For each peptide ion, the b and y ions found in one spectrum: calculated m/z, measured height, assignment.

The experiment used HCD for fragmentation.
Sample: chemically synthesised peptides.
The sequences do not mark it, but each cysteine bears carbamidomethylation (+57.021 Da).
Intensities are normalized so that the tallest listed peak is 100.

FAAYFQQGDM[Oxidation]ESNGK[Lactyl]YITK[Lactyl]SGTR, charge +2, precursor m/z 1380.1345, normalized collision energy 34
175.119	22	y1
219.113	45	b2
276.167	6	y2
290.150	59	b3
333.188	25	y3
420.220	67	y4
453.213	15	b4
600.282	5	b5
620.336	41	y5
721.384	100	y6
728.340	6	b6
834.468	42	y7
997.531	61	y8
1197.647	8	y9
1254.669	39	y10
1368.712	24	y11
1455.744	27	y12
1584.786	11	y13
1731.822	4	y14
1903.870	4	y16

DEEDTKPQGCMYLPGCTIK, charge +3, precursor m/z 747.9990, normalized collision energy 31
147.113	7	y1
245.077	41	b2
260.197	4	y2
261.141	4	y4++
338.178	20	y6++
361.245	4	y3
374.119	14	b3
408.175	1	b7++
489.146	2	b4
521.275	2	y4
578.297	13	y5
580.730	4	b10++
590.194	13	b5
650.298	2	y11++
675.349	100	y6
762.854	15	y13++
788.433	21	y7
877.425	9	y15++
934.939	9	y16++
943.400	8	b8
951.497	18	y8
999.460	7	y17++
1000.422	2	b9
1082.537	9	y9
1160.452	1	b10
1291.493	5	b11
1299.589	11	y11
1454.556	1	b12
1524.701	8	y13

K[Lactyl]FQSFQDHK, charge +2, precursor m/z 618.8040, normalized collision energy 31
147.113	86	y1
264.132	2	y4++
282.145	5	b4++
284.172	34	y2
337.666	2	y5++
348.192	100	b2
381.182	29	y6++
399.199	21	y3
476.250	20	b3
527.257	8	y4
563.282	2	b4
674.326	19	y5
761.358	21	y6
889.416	20	y7
953.436	3	b7
1036.485	13	y8
1090.495	4	b8

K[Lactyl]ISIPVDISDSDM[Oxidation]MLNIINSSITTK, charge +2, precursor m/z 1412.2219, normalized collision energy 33
147.113	9	y1
248.160	9	y2
314.207	80	b2
349.208	26	y3
401.239	100	b3
462.292	6	y4
514.324	5	b4
549.324	13	y5
636.356	18	y6
710.445	3	b6
750.399	41	y7
825.472	3	b7
863.483	34	y8
976.567	13	y9
1090.610	25	y10
1203.694	11	y11
1334.735	5	y12
1481.770	4	y13
1596.797	3	y14
1683.829	3	y15
1885.888	4	y17

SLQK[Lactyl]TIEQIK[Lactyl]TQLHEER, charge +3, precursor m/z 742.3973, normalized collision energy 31
175.119	14	y1
201.123	33	b2
304.162	10	y2
329.182	5	b3
342.177	66	y5++
433.204	18	y3
557.311	9	b9++
570.263	23	y4
613.330	16	y9++
677.360	3	y10++
683.347	4	y5
741.881	34	y11++
743.430	100	b6
811.406	12	y6
848.947	19	y13++
912.453	8	y7
949.005	6	y14++
1069.576	12	y16++
1112.569	10	y8
1353.712	21	y10
1482.755	37	y11

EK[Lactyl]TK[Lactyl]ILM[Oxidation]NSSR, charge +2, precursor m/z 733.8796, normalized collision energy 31
175.119	100	y1
262.151	22	y2
330.166	71	b2
349.183	10	y3
431.214	29	b3
463.226	23	y4
518.776	3	y8++
569.300	29	y9++
610.261	36	y5
631.330	9	b4
723.345	80	y6
744.414	3	b5
836.429	36	y7
1036.546	14	y8
1137.593	41	y9

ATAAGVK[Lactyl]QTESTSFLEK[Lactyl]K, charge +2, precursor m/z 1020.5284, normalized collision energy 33
147.113	27	y1
173.092	17	b2
244.129	38	b3
315.166	23	b4
347.229	79	y2
372.188	45	b5
471.256	23	b6
476.271	39	y3
589.356	50	y4
671.372	8	b7
736.424	27	y5
823.456	39	y6
924.504	18	y7
1011.536	67	y8
1140.578	38	y9
1241.626	100	y10
1369.685	68	y11
1569.801	63	y12
1668.869	9	y13
1725.891	19	y14

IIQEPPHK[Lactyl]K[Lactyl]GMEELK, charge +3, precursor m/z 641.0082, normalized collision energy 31
147.113	33	y1
227.175	25	b2
260.197	25	y2
355.234	5	b3
389.239	5	y3
408.224	2	b7++
518.282	4	y4
553.792	2	y8++
608.340	1	b9++
622.321	15	y9++
670.848	19	y10++
678.382	1	b6
706.344	31	y6
719.374	100	y11++
766.893	1	b12++
783.895	10	y12++
831.414	3	b13++
847.925	12	y13++
904.467	17	y14++
906.460	12	y7
1106.576	5	y8
1215.673	1	b9
1243.635	4	y9
1340.688	4	y10
1437.741	7	y11
1661.820	1	b13

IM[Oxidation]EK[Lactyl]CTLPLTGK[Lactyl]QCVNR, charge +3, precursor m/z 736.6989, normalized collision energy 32
145.085	2	y2++
175.119	100	y1
261.127	43	b2
289.162	84	y2
295.646	6	b4++
388.230	41	y3
390.169	16	b3
467.232	24	y7++
482.728	35	b7++
548.261	66	y4
587.796	10	b9++
590.285	89	b4
622.824	9	y10++
1034.505	6	y8
1048.003	20	y16++
1244.642	2	y10

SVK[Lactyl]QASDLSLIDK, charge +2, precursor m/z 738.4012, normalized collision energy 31
147.113	97	y1
187.108	27	b2
262.140	64	y2
375.224	14	y3
387.224	100	b3
488.308	28	y4
515.282	6	b4
545.293	29	y10++
575.340	21	y5
586.320	2	b5
688.424	8	y6
890.483	17	y8
961.520	57	y9
1089.579	31	y10
1101.579	3	b10
1289.695	22	y11

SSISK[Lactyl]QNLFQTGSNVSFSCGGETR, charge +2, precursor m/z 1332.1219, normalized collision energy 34
175.119	39	y1
276.167	37	y2
288.155	100	b3
519.252	44	y5